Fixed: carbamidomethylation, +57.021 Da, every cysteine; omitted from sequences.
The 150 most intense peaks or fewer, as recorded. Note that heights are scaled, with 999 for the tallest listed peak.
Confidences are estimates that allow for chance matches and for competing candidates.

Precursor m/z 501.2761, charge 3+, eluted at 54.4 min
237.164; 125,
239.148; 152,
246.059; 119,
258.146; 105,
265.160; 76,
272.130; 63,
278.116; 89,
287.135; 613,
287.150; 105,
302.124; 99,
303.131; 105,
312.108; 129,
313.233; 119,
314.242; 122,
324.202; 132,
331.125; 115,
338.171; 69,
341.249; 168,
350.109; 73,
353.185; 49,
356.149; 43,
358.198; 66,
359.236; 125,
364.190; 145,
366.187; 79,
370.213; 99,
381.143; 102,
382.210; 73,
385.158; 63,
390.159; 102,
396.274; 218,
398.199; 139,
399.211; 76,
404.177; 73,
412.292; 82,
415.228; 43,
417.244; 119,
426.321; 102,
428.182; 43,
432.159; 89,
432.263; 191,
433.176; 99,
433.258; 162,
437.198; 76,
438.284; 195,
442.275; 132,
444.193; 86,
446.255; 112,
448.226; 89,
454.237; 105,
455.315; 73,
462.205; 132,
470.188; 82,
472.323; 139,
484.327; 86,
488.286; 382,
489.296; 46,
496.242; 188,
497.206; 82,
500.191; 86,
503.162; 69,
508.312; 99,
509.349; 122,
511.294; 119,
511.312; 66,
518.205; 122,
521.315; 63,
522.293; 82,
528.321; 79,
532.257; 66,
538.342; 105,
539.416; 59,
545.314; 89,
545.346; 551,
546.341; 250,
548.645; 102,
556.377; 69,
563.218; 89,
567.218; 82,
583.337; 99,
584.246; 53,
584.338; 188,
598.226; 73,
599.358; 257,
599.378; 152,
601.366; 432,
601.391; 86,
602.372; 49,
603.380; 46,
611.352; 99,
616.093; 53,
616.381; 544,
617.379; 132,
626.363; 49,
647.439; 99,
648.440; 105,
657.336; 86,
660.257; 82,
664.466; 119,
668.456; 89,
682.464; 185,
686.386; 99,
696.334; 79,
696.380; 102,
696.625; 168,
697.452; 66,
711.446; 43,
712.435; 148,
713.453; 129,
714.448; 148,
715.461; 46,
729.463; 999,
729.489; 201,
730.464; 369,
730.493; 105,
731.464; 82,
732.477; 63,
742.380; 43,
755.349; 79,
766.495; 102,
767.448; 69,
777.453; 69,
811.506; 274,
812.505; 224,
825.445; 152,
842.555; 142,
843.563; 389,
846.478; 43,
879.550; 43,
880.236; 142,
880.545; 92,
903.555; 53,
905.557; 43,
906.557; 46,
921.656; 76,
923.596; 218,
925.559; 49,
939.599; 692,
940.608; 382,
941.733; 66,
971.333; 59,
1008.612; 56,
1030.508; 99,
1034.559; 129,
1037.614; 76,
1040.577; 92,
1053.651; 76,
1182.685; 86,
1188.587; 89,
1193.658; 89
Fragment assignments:
mz,ion
432.263,y3
545.346,y4
616.381,y5
729.463,y6
842.555,y7
939.599,y8
1053.651,y9
1182.685,y10
563.218,b5
660.257,b6
258.146,y2-H2O
415.228,y3-NH3
528.321,y4-NH3
599.358,y5-NH3
711.446,y6-H2O
712.435,y6-NH3
583.337,y10-NH3^2
626.363,y11-H2O^2
302.124,b3-H2O
755.349,b7-H2O
331.125,SEN internal
428.182,SENP internal
617.379,y5 isotope
730.464,y6 isotope
731.464,y6 2nd isotope
940.608,y8 isotope
Best hit: MTSENPLLALREK (near certain, 99%)
Mods: none | Formula: C64H112N18O21S | Theoretical neutral mass: 1500.7970 Da | Mass error: +6.3 ppm | Matched intensity: 28% | Bonds covered: 8 of 12 | Precursor neutral mass: 1500.806 Da | Order not fixed by the main ion series: M1-S3, R11-K13

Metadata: The proteins were cleaved with trypsin.